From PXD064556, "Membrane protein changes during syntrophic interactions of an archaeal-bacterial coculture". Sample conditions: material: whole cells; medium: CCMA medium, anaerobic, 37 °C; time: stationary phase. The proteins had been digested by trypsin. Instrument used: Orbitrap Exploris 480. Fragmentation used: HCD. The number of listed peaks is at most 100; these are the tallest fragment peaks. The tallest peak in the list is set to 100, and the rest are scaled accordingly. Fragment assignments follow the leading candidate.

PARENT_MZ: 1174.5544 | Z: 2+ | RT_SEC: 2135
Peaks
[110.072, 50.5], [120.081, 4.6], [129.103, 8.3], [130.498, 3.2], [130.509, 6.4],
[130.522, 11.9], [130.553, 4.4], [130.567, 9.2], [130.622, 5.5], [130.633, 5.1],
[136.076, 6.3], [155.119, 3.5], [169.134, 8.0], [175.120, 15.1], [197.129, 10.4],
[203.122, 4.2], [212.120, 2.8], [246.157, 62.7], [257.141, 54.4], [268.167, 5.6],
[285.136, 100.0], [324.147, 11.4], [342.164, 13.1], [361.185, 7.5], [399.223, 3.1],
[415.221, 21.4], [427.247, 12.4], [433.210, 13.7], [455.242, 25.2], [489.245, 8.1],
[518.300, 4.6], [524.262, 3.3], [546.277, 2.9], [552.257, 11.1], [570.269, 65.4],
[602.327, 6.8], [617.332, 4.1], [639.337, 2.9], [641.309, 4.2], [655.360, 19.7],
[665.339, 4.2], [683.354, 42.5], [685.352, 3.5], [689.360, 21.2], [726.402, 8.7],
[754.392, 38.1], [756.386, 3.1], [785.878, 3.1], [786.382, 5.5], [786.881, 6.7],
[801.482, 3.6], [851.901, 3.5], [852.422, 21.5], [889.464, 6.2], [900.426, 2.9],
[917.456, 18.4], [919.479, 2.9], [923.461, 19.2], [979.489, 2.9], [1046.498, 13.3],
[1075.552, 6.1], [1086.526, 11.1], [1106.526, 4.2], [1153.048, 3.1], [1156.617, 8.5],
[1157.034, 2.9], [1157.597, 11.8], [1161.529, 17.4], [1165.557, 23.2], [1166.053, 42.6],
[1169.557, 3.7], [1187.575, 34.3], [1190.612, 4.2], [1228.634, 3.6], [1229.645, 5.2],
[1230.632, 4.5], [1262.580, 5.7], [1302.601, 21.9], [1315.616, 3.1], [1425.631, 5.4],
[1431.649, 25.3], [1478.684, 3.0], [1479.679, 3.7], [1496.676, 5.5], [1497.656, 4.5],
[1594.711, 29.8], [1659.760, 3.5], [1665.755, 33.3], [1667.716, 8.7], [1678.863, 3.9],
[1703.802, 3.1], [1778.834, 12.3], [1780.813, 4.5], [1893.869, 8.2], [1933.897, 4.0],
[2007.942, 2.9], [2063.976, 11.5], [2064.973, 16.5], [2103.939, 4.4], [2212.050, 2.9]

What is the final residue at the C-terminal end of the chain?
R, arginine.

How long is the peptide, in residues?
It has 20 residues.

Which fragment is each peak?
y1 at 175.12, y2 at 246.16, y3 at 361.19, y4 at 489.25, y5 at 602.33, y6 at 689.36, y7 at 852.42, y8 at 923.46, y9 at 1086.53, y10 at 1187.58, y11 at 1302.60, y12 at 1431.65, y13 at 1594.71, y14 at 1665.76, y15 at 1778.83, y16 at 1893.87, y18 at 2063.98, b2 at 285.14, b4 at 455.24, b5 at 570.27, b6 at 683.35, b7 at 754.39, b8 at 917.46, b9 at 1046.50, b10 at 1161.53, b11 at 1262.58, b12 at 1425.63, b13 at 1496.68, y10-H2O at 1169.56, b3-H2O at 324.15, b5-H2O at 552.26, b6-H2O at 665.34, a2 at 257.14, a4 at 427.25, a6 at 655.36, a7 at 726.40, a8 at 889.46, int GLDI at 399.22, int FGLD at 433.21, immonium H at 110.07, immonium F at 120.08, immonium Y at 136.08, y18 isotope at 2064.97

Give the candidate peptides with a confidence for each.
HFGLDIAYEDTYAYSLQDAR
Certainty: 99%

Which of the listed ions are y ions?
y1, y2, y3, y4, y5, y6, y7, y8, y9, y10, y11, y12, y13, y14, y15, y16 and y18.